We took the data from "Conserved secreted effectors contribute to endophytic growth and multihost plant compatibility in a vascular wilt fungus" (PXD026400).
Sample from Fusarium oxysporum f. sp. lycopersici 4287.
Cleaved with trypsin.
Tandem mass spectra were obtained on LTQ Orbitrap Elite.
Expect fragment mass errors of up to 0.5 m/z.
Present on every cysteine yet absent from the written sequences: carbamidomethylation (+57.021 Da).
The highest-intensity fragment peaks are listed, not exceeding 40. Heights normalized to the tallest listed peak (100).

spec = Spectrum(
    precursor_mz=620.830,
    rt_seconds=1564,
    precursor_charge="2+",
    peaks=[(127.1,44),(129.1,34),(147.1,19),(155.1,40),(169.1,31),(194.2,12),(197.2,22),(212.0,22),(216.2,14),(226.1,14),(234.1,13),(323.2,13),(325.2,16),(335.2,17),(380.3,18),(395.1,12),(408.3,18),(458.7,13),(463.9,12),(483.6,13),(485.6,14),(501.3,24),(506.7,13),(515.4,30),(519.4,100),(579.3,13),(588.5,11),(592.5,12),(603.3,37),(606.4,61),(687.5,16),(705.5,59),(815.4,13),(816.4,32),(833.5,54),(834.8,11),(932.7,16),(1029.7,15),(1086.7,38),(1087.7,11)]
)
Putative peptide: GPGPVQVSPSTSK
Conf.: 0.99
Theoretical neutral mass: 1239.6459 Da; Bond coverage: 11 of 12; From protein: Uncharacterized protein (FOXG_14443, A0A0J9W3Q8); Position in protein: 74-86; Taxon: Fusarium oxysporum; Observed mass: 1239.645 Da; Order taken from the database: P9-S10
Fragment ions:
y1	147.1
y2	234.1
y3	335.2
y5	519.4
y6	606.4
y7	705.5
y8	833.5
y9	932.7
y10	1029.7
y10^2	515.4
y11	1086.7
y12^2	592.5
b2	155.1
b3	212.0
b5	408.3
y1-H2O	129.1
y2-H2O	216.2
y5-H2O	501.3
y6-H2O	588.5
y7-H2O	687.5
b3-H2O	194.2
a2	127.1
a5	380.3
y11 iso1	1087.7